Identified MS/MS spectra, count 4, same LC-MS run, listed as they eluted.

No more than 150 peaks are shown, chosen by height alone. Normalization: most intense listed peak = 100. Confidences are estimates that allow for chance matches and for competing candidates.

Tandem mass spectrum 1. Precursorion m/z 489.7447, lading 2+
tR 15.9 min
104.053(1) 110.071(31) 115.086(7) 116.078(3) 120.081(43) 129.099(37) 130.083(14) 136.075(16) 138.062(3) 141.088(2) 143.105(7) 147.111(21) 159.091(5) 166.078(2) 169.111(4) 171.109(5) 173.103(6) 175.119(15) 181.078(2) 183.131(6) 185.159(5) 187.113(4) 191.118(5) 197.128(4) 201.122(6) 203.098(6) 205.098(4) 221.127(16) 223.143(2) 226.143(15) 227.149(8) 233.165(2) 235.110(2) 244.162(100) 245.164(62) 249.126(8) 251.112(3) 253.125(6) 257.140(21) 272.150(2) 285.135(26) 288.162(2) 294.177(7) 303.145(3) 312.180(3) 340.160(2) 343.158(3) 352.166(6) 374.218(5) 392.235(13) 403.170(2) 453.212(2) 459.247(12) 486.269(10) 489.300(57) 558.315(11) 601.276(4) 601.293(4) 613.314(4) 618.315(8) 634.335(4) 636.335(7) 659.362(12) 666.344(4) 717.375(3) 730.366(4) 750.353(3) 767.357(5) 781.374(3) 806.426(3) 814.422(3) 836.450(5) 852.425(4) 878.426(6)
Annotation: 175.119 y1; 312.180 y2; 459.247 y3; 558.315 y4; 659.362 y5; 806.426 y6; 110.071 Imm-H; 120.081 Imm-F
Candidates, best first:
  GDFTVFHR - 0.90
Modified residues: none
Precursor error: +3.0 ppm
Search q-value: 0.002

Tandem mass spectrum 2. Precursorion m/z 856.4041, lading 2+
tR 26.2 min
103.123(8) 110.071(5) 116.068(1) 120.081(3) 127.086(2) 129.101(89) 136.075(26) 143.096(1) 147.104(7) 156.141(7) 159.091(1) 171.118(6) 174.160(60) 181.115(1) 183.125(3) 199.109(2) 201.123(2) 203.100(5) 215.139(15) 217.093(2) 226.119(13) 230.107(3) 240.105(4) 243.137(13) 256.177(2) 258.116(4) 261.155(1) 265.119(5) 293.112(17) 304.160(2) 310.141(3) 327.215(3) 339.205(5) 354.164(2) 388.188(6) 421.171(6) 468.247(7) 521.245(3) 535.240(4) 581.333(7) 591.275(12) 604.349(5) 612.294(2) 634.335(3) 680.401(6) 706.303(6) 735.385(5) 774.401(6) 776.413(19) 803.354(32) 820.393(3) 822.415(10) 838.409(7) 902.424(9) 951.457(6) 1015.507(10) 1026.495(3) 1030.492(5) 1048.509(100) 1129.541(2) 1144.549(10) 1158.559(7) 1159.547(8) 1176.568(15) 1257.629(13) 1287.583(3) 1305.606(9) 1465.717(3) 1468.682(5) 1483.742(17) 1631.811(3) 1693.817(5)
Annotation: 634.335 y5; 735.385 y6; 822.415 y7; 951.457 y8; 1048.509 y9; 1176.568 y10; 1305.606 y11; 1468.682 y12; 243.137 b2; 535.240 b4; 1030.492 y9-H2O; 1158.559 y10-H2O; 1159.547 y10-NH3; 388.188 b3-H2O; 1287.583 b11-NH3; 215.139 a2; 421.171 internal YEQ; 136.075 Imm-Y
Candidates, best first:
  EIYEQPESTLNTMR via the M+1 peak - 0.99
Modified residues: none
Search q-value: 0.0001

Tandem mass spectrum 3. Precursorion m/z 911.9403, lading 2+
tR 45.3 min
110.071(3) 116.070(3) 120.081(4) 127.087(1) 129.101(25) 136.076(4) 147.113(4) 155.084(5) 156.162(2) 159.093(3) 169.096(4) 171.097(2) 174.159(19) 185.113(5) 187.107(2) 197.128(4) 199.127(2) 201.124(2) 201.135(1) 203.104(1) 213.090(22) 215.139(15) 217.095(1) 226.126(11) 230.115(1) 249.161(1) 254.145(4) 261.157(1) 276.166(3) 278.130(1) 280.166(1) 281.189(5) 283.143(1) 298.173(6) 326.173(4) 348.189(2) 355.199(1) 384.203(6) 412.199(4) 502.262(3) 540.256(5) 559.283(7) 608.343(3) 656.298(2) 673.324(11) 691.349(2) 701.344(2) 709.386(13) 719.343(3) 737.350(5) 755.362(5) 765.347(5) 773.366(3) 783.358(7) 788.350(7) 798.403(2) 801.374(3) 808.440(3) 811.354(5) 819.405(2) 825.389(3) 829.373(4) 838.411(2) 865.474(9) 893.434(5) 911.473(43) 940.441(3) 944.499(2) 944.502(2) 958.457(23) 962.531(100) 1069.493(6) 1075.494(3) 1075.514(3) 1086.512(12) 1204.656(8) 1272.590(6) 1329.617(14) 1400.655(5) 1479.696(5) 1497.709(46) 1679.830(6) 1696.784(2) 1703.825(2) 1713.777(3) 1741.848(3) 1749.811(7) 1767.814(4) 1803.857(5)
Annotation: 276.166 y2; 502.262 y4; 559.283 y5; 673.324 y6; 788.350 y7; 958.457 y9; 1086.512 y10; 1272.590 y11; 1329.617 y12; 1400.655 y13; 1497.709 y14; 213.090 b2; 326.173 b3; 656.298 y6-NH3; 940.441 y9-H2O; 1069.493 y10-NH3; 1479.696 y14-H2O; 719.343 b7-H2O; 298.173 a3; 412.199 internal PAGW; 540.256 internal PAGWQ; 159.093 Imm-W
Candidates, best first:
  (+26)-EGIPAGWQGLDNGPETR - 0.90
Modified residues: an acetaldehyde adduct on the N-terminus
Precursor error: +0.8 ppm
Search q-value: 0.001

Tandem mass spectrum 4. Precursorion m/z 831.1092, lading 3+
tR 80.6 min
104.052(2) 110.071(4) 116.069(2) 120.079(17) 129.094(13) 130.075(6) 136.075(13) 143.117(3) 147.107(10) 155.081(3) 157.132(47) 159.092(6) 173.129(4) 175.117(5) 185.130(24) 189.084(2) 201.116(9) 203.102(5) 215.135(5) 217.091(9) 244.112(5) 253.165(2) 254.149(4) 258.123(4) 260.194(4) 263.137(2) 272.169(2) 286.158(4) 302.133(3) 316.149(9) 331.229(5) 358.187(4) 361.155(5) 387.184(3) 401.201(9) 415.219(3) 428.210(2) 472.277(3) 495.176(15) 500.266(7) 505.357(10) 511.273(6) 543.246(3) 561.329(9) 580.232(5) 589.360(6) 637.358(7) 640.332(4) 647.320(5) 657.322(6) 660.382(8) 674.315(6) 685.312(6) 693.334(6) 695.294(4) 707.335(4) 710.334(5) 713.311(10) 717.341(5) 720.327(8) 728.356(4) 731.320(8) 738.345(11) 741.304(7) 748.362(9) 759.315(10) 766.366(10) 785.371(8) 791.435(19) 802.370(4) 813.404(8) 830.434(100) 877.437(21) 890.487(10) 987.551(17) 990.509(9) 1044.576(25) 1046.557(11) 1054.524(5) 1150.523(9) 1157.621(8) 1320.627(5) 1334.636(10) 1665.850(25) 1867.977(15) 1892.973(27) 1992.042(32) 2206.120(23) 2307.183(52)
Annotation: 260.194 y2; 331.229 y3; 561.329 y5; 660.382 y6; 791.435 y7; 890.487 y8; 987.551 y9; 1044.576 y10; 748.362 y15 2+; 1665.850 y17; 1892.973 y19; 1992.042 y20; 2206.120 y22; 2307.183 y23; 185.130 b2; 401.201 b4; 500.266 b5; 1334.636 b14; 157.132 a2; 472.277 a5; 155.081 internal GP; 254.149 internal GPV; 302.133 internal TEA; 316.149 internal TDV; 415.219 internal TDVV; 428.210 internal DVVN; 657.322 internal PVMVTE; 104.052 Imm-M
Candidates, best first:
  AITDVVNIGIGGSDLGPVMVTEALK, carrying a sodium ion in place of a proton (+21.982 Da) at an undetermined site - 0.90

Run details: Proteins were cut into peptides with trypsin.